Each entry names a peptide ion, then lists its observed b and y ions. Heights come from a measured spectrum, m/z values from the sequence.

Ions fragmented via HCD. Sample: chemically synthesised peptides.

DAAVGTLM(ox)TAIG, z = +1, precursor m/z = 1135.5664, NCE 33
187.071|27 b2
189.123|5 y2
258.108|100 b3
357.177|52 b4
414.198|23 b5
508.244|13 y5
515.246|61 b6
628.330|39 b7
775.365|20 b8
876.413|19 b9
947.450|13 b10

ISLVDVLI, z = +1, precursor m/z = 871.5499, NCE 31
201.123|58 b2
245.186|27 y2
314.207|100 b3
413.276|49 b4
528.303|85 b5
627.371|91 b6
740.455|69 b7
758.466|67 y7

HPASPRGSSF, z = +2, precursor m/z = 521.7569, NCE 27
166.086|1 y1
235.119|33 b2
253.118|1 y2
306.156|2 b3
439.217|4 b9²⁺
453.227|100 y9²⁺
650.326|6 y6
737.358|16 y7
808.395|38 y8
905.448|60 y9

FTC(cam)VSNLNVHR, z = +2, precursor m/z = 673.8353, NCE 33
175.119|19 y1
249.123|11 b2
312.178|16 y2
409.154|11 b3
411.246|7 y3
420.228|2 y7²⁺
469.762|2 y8²⁺
525.289|18 y4
549.777|11 y9²⁺
600.301|7 y10²⁺
638.373|13 y5
752.416|20 y6
839.448|100 y7
938.517|40 y8
1098.547|38 y9
1199.595|4 y10

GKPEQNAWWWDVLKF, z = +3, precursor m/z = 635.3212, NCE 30
166.086|44 y1
186.124|67 b2
294.181|91 y2
327.664|4 b6²⁺
363.182|5 b7²⁺
404.224|12 y6²⁺
407.265|34 y3
412.219|4 b4
456.222|11 b8²⁺
497.263|13 y7²⁺
506.334|26 y4
549.262|6 b9²⁺
590.303|3 y8²⁺
621.361|73 y5
654.321|16 b6
699.815|5 b11²⁺
725.358|66 b7
749.349|2 b12²⁺
807.440|100 y6
859.920|3 y13²⁺
911.437|55 b8
993.519|65 y7
1097.516|23 b9
1179.599|13 y8
1398.623|3 b11
1497.691|2 b12

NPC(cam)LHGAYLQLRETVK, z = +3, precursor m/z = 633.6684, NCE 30
147.113|43 y1
212.103|8 b2
246.181|3 y2
372.134|16 b3
457.203|5 b8²⁺
485.218|5 b4
575.335|10 y9²⁺
610.854|3 y10²⁺
634.316|8 b11²⁺
639.364|51 y11²⁺
707.894|100 y12²⁺
745.457|3 y6
764.436|62 y13²⁺
827.412|19 b14²⁺
844.451|54 y14²⁺
873.515|10 y7
876.946|17 b15²⁺
892.977|14 y15²⁺
986.599|5 y8
1277.721|3 y11

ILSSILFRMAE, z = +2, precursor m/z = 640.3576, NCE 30
148.060|6 y1
219.098|6 y2
227.175|53 b2
314.207|9 b3
350.138|2 y3
401.239|9 b4
465.792|3 b8²⁺
506.239|9 y4
514.324|6 b5
653.308|33 y5
766.392|51 y6
879.476|13 y7
930.577|5 b8
966.508|18 y8
1053.540|100 y9
1061.618|2 b9
1132.655|1 b10
1166.624|10 y10

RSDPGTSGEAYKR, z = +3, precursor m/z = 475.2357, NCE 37
175.119|21 y1
228.614|4 b4²⁺
233.642|2 y3²⁺
244.140|2 b2
257.124|3 b5²⁺
269.161|8 y4²⁺
303.214|9 y2
307.648|1 b6²⁺
359.167|100 b3
362.193|7 y6²⁺
405.709|6 y7²⁺
456.220|3 b4
466.277|20 y3
513.242|42 b5
533.270|1 y10²⁺
537.314|40 y4
614.289|11 b6
666.357|13 y5
701.321|3 b7
723.378|31 y6
758.343|8 b8
810.410|25 y7
887.385|3 b9
911.458|4 y8
968.480|3 y9

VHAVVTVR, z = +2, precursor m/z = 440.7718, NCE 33
175.119|18 y1
237.135|40 b2
308.172|14 b3
375.235|4 y3
391.238|45 y7²⁺
407.240|2 b4
474.303|11 y4
573.372|35 y5
644.409|100 y6
781.468|3 y7

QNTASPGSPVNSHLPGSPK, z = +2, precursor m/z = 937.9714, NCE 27
243.109|15 b2
244.166|21 y2
331.198|46 y3
344.156|11 b3
415.194|10 b4
485.272|77 y5
502.226|26 b5
598.356|8 y6
687.362|46 y14²⁺
730.878|15 y15²⁺
743.332|11 b8
936.490|14 y9
1132.611|95 y11
1219.643|10 y12
1276.664|8 y13
1373.717|100 y14
1390.671|20 b14
1460.749|21 y15

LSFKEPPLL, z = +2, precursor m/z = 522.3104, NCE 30
132.102|100 y1
201.123|35 b2
245.186|22 y2
342.239|52 y3
351.695|22 b6²⁺
400.221|56 b7²⁺
439.292|34 y4
456.763|39 b8²⁺
465.768|17 y8²⁺
476.287|7 b4
605.329|32 b5
696.429|8 y6
702.382|62 b6
799.435|17 b7
843.497|12 y7
912.519|38 b8
930.529|13 y8

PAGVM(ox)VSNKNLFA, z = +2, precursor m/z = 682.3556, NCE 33
169.097|73 b2
226.119|100 b3
237.123|88 y2
325.187|71 b4
350.207|8 y3
450.734|13 b9²⁺
472.222|67 b5
507.755|50 b10²⁺
564.298|42 b11²⁺
571.291|54 b6
592.345|16 y5
637.832|12 b12²⁺
658.323|11 b7
706.388|12 y6
772.366|23 b8
793.420|19 y7
892.489|15 y8
900.461|37 b9
1014.504|13 b10
1039.524|19 y9
1127.588|17 b11
1195.614|14 y11